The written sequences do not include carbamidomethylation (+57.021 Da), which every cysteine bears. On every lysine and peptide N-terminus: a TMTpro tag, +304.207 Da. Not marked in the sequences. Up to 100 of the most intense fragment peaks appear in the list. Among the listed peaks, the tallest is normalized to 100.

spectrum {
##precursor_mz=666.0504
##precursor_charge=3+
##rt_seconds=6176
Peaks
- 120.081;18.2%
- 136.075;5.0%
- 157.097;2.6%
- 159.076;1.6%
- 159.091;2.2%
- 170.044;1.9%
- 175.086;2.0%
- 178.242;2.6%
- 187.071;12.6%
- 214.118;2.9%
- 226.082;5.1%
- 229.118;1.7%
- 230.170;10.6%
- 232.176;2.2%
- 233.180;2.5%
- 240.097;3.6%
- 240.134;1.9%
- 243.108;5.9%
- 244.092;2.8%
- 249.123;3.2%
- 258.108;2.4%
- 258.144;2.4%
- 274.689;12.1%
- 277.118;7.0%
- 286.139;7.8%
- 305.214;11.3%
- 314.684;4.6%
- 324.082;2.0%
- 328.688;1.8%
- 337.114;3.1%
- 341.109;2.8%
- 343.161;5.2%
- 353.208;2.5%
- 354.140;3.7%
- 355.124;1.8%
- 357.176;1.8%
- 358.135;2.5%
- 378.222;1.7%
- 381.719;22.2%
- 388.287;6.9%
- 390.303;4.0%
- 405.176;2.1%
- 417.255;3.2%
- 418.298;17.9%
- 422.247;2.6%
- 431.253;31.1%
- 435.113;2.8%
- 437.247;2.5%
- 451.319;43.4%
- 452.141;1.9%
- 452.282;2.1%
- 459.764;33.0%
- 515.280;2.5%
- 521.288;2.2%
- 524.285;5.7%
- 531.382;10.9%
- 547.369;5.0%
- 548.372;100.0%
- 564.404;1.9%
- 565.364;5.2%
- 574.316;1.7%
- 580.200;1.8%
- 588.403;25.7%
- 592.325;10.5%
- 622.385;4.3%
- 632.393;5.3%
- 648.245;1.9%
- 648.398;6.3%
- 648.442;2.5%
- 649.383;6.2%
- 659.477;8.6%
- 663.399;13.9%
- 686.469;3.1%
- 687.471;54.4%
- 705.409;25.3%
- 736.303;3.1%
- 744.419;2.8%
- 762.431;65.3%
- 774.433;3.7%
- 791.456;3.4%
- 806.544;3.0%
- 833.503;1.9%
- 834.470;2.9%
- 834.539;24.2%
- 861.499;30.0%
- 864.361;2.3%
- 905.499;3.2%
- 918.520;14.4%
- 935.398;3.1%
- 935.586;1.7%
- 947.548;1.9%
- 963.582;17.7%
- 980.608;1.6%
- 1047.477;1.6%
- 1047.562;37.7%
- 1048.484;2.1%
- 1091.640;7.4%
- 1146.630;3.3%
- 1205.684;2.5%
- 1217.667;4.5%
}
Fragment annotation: 120.081 -> imm. F, 157.097 -> internal GV, 240.097 -> internal EQ-H2O, 243.108 -> internal QN, 244.092 -> internal QD, 249.123 -> internal FE-CO, 258.108 -> internal EQ, 274.689 -> y2++, 277.118 -> internal FE, 305.214 -> whole tag, 358.135 -> internal NQD, 390.303 -> a1, 405.176 -> internal FEQ, 418.298 -> b1, 451.319 -> y1, 531.382 -> b2, 548.372 -> y2, 588.403 -> b3, 659.477 -> a4, 663.399 -> y3, 687.471 -> b4, 774.433 -> y4-NH3, 791.456 -> y4, 806.544 -> a5, 834.539 -> b5, 905.499 -> y5, 935.586 -> a6, 963.582 -> b6, 1091.640 -> b7, 1205.684 -> b8
Candidate peptides:
1. LLGVFEQNQDPK	firm, 99%
Elemental formula: C78[13C]14H148N18[15N]4O26; Calculated mass: 1995.1286 Da; Mass error: +0.4 ppm; Explained intensity: 47%; Cleavages seen: 11 of 11; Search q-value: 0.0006; Protein match: Diphosphoinositol polyphosphate phosphohydrolase 3-alpha (NUDT10, Q8NFP7); Protein positions: 79-90; Taxon: Homo sapiens

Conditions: Taxon: Homo sapiens. Sample details: strain: GSC456; material: glioblastoma stem cells; health: glioblastoma; fraction: 04. Proteins were cut into peptides with trypsin. Mass spectrometer: Orbitrap Fusion Lumos. Fragmentation method: HCD.